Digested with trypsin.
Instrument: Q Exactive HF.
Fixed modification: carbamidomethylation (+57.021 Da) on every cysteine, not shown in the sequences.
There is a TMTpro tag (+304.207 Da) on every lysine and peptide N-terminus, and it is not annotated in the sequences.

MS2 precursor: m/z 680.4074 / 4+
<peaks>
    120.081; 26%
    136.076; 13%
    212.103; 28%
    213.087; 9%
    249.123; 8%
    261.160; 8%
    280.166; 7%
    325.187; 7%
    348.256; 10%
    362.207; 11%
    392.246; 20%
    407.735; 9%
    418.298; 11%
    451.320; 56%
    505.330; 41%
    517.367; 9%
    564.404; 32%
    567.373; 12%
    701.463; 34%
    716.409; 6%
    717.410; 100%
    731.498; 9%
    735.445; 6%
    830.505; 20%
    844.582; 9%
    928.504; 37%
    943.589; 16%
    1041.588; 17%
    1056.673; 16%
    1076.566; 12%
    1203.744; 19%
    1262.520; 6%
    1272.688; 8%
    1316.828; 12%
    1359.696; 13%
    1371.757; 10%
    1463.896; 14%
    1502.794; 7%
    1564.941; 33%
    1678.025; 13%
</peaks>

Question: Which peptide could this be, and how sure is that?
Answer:
1) SLPDPNLITFLFLLEHLK (99%)

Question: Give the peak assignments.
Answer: 120.081 (imm F); 212.103 (int. PN); 213.087 (int. PD); 249.123 (int. TF); 261.160 (int. FL); 325.187 (int. PNL); 362.207 (int. ITF); 392.246 (b1); 451.320 (y1); 505.330 (b2); 564.404 (y2); 701.463 (y3); 717.410 (b4); 830.505 (y4); 928.504 (b6); 943.589 (y5); 1041.588 (b7); 1056.673 (y6); 1203.744 (y7); 1316.828 (y8); 1463.896 (y9); 1564.941 (y10); 1678.025 (y11)

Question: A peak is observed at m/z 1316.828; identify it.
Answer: The m/z 1316.828 peak is y8, meaning the last 8 residues (LFLLEHLK), charge 1+.